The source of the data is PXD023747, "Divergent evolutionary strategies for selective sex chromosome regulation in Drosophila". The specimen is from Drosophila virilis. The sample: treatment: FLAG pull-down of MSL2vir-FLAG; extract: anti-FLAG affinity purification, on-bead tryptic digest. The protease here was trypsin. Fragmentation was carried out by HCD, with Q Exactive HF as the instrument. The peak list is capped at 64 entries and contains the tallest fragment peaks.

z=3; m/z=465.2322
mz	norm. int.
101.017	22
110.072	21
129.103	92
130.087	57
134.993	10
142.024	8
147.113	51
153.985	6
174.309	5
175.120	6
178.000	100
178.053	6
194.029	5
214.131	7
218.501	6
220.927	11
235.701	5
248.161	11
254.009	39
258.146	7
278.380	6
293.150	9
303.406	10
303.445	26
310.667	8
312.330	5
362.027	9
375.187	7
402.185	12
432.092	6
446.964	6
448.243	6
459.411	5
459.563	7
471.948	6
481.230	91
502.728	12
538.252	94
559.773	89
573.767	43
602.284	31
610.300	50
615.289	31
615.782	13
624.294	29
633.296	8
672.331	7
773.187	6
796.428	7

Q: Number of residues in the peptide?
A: Peptide length = 12 residues.

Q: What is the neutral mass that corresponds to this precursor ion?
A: With 1.00728 as the proton mass, (m/z − 1.00728) × 3 = 1392.675 Da.

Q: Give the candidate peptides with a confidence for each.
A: GRYSREPDNATK [firm, 99%]

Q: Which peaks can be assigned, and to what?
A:
ion	m/z
y1-H2O+	129.103
y1-NH3+	130.087
y1+	147.113
b2+	214.131
y2+	248.161
b5++	310.667
b6++	375.187
p-NH3+++	459.563
b8++	481.230
b9++	538.252
b10++	573.767
b11-H2O++	615.289
b11-NH3++	615.782
b11++	624.294

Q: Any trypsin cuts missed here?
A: Count: 2. Location: after R2 and R5.

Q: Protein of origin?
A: Large ribosomal subunit protein uL22 (Dvir\GJ16610, B4M6M3), residues 2 to 13 (other genes whose proteins hold it: 1).

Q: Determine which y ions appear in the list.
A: y1 and y2.

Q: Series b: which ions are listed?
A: b2, b5, b6, b8, b9, b10 and b11.